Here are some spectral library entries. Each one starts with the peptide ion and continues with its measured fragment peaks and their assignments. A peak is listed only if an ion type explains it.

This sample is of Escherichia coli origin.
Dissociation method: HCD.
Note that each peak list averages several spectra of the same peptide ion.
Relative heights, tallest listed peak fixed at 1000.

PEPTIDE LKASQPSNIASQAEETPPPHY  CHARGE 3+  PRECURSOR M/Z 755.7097
- 610.302 ... 1000 <y5>
- 513.249 ... 497 <y4>
- 416.195 ... 181 <y3>
- 711.348 ... 172 <y6>
- 969.438 ... 168 <y8>
- 1040.473 ... 158 <y9>
- 826.447 ... 149 <b8>
- 305.655 ... 134 <y5++>
- 528.318 ... 130 <b5>
- 1010.573 ... 117 <b10>
- 319.142 ... 114 <y2>
- 939.532 ... 112 <b9>
- 216.100 ... 101 <int SQ>
- 235.121 ... 85 <int PH>
- 1255.568 ... 81 <y11>
- 299.137 ... 72 <int PSN>
- 483.261 ... 72 <int PSNIA>
- 840.396 ... 71 <y7>
- 1097.601 ... 70 <b11>
- 412.222 ... 69 <int PSNI>
- 822.384 ... 61 <y7-H2O>
- 429.228 ... 60 <int PPPH>
Conf.: high

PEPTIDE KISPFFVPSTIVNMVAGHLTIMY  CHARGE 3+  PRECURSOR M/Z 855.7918
- 819.482 ... 1000 <b7>
- 182.082 ... 903 <y1>
- 313.123 ... 779 <y2>
- 1061.585 ... 750 <b20-H2O++>
- 865.447 ... 469 <y16-NH3++>
- 1070.585 ... 457 <b20++>
- 392.199 ... 404 <int PFF>
- 1118.628 ... 343 <b21-NH3++>
- 1104.617 ... 326 <b10>
- 963.526 ... 300 <b18++>
- 1217.700 ... 285 <b11>
- 720.414 ... 267 <b6>
- 1020.068 ... 252 <b19++>
- 905.468 ... 223 <y8>
- 791.490 ... 176 <a7>
- 329.221 ... 166 <b3>
- 1004.530 ... 157 <y9>
- 399.225 ... 157 <int PSTI>
- 479.229 ... 156 <int SPFF>
Conf.: high

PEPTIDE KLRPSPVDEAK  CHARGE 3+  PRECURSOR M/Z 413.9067
- 556.309 ... 1000 <y10++>
- 129.102 ... 933 <y1-H2O>
- 408.231 ... 690 <precursor-NH3+++>
- 218.150 ... 643 <y2>
- 147.113 ... 635 <y1>
- 130.086 ... 461 <y1-NH3>
- 438.751 ... 376 <b8-NH3++>
- 102.055 ... 284 <immonium E>
- 86.097 ... 271 <immonium L/I>
- 565.346 ... 252 <b5-NH3>
- 462.219 ... 250 <y4>
- 447.264 ... 191 <b8++>
- 329.182 ... 161 <y3-H2O>
- 561.290 ... 161 <y5>
- 503.273 ... 152 <b9-NH3++>
- 876.493 ... 137 <b8-NH3>
- 499.767 ... 137 <y9++>
- 245.077 ... 135 <int DE>
- 347.192 ... 123 <y3>
- 283.176 ... 122 <b5-NH3++>
- 658.340 ... 118 <y6>
- 331.703 ... 112 <b6-NH3++>
- 329.674 ... 96 <y6++>
- 200.139 ... 93 <y2-H2O>
- 340.216 ... 85 <b6++>
- 511.785 ... 73 <b9++>
Conf.: high